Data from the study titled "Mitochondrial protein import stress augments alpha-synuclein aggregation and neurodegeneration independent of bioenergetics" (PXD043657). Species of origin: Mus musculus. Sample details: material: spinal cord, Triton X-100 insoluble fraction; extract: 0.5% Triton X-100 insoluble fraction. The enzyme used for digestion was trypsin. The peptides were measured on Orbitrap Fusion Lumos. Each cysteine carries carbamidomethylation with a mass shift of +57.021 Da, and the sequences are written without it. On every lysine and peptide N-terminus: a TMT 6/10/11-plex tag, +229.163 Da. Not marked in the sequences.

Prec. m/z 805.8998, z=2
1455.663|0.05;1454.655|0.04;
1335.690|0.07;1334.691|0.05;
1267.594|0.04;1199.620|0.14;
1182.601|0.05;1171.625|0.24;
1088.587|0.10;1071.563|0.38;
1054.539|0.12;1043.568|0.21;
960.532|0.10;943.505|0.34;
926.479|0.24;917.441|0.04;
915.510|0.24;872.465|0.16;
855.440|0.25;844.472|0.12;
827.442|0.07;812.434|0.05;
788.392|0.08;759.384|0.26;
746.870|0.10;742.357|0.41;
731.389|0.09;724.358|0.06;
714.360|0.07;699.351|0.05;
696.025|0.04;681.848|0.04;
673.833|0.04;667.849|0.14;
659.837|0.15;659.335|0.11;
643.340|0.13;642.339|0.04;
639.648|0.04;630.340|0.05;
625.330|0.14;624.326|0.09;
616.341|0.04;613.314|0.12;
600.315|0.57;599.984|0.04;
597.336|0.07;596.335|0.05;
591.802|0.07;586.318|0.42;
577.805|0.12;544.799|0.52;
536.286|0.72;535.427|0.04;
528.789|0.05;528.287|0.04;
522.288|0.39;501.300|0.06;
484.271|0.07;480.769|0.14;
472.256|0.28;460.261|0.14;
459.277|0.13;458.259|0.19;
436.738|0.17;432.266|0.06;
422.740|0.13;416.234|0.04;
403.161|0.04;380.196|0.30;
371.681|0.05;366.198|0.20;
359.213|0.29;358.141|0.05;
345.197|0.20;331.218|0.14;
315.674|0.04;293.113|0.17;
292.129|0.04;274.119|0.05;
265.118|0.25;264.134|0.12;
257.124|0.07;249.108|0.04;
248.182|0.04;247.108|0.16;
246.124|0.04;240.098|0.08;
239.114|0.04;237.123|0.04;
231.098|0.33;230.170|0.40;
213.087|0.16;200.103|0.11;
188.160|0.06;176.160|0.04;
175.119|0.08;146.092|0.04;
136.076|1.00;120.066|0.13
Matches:
1. DREELAQQYET (99%)
Monoisotopic mass: 1609.7787 Da; Mass error: +4.0 ppm; Explained intensity: 56%; Cleavages seen: 10 of 10; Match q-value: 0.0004; Source protein: Synaptic vesicle glycoprotein 2A (Sv2a, Q9JIS5); Residues: 144-154; Species: Mus musculus; Observed mass: 1609.785 Da; Stretches of unproven order: none
Interpreted peaks:
* 120.066 = y1+
* 136.076 = Y immonium
* 200.103 = internal AQ
* 230.170 = tag ion
* 231.098 = y2-H2O+
* 249.108 = y2+
* 257.124 = internal QQ
* 264.134 = internal QY-CO
* 265.118 = internal YE-CO
* 292.129 = internal QY
* 293.113 = internal YE
* 345.197 = b1+
* 436.738 = b5++
* 472.256 = b6++
* 484.271 = b2-NH3+
* 501.300 = b2+
* 536.286 = b7++
* 591.802 = b8-NH3++
* 600.315 = b8++
* 613.314 = b3-NH3+
* 630.340 = b3+
* 681.848 = b9++
* 731.389 = a4+
* 742.357 = b4-NH3+
* 759.384 = b4+
* 844.472 = a5+
* 855.440 = b5-NH3+
* 872.465 = b5+
* 915.510 = a6+
* 926.479 = b6-NH3+
* 943.505 = b6+
* 1043.568 = a7+
* 1054.539 = b7-NH3+
* 1071.563 = b7+
* 1171.625 = a8+
* 1182.601 = b8-NH3+
* 1199.620 = b8+